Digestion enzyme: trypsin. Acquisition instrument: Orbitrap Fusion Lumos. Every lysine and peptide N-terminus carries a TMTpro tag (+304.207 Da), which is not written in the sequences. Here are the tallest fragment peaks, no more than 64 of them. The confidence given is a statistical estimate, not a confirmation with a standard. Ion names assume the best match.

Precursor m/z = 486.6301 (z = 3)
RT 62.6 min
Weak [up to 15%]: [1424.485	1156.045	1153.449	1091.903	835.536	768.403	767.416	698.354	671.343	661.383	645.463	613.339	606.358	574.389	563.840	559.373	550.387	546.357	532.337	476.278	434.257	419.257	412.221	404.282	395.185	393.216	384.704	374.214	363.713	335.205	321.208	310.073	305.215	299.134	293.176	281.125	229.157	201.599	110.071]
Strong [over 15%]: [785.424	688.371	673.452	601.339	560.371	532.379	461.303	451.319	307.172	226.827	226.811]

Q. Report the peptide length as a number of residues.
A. 11 residues long.

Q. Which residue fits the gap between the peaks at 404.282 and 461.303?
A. A residue mass of 57.021, that of glycine (G), matches the observed gap of 57.021.

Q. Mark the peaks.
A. 374.214 y3 +QAR | 601.339 y5 +NL | 688.371 y6 +S | 785.424 y7 +P | 393.216 y7++ | 404.282 b1 +V | 461.303 b2 +G | 560.371 b3 +V | 673.452 b4 +L | 671.343 y6-NH3 | 767.416 y7-H2O | 768.403 y7-NH3 | 384.704 y7-NH3++ | 532.379 a3 | 645.463 a4 | 281.125 int(PSN-H2O) | 299.134 int(PSN) | 412.221 int(LPSN) | 305.215 tag ion

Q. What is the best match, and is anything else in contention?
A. VGVLPSNLQAR, 99%